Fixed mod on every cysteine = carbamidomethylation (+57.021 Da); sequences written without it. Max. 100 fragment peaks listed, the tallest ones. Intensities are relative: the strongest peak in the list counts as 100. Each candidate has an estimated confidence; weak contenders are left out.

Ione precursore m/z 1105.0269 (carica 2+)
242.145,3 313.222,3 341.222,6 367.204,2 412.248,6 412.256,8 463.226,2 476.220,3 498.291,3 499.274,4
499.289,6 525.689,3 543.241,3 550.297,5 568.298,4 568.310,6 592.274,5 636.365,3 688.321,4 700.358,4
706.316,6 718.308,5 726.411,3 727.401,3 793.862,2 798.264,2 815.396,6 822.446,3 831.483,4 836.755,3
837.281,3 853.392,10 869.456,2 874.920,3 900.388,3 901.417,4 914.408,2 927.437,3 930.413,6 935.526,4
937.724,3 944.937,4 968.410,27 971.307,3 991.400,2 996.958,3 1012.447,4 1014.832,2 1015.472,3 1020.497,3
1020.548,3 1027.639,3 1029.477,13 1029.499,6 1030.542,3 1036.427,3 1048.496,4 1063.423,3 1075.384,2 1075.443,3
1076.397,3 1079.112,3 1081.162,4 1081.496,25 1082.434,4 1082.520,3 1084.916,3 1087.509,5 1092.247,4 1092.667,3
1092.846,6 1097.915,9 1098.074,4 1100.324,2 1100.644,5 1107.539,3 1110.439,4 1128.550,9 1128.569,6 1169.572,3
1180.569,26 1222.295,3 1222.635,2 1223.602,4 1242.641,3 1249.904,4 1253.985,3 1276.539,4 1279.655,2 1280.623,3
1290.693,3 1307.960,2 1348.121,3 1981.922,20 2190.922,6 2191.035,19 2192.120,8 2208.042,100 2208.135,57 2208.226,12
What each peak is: 463.226 (y4), 592.274 (y5), 706.316 (y6), 853.392 (y7), 968.410 (y8), 1081.496 (y9), 1180.569 (y10), 1279.655 (y11), 1981.922 (y18), 341.222 (b3), 412.256 (b4), 499.289 (b5), 700.358 (b7), 815.396 (b8), 930.413 (b9), 1029.477 (b10), 1128.550 (b11), 688.321 (y6-H2O), 568.310 (b6-H2O), 1012.447 (b10-NH3), 313.222 (a3)
Peptide call: NILASSNDDVVIDFNENMAK
Estimated probability: 99%
Calculated mass: 2208.0369 Da
Precursor mass error: +1.1 ppm
Bond coverage: 14 of 19
Taxon: Chryseobacterium nematophagum
Neutral mass: 2208.039 Da
Order taken from the database: N1-I2, S6-N7, N17-K20

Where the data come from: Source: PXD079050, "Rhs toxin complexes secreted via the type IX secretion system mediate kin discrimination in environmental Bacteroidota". This one is from Chryseobacterium nematophagum. Sample conditions: material: culture supernatant (secreted proteins); time: overnight culture; extract: TCA precipitation. Cleaved with trypsin. These spectra were measured on timsTOF HT.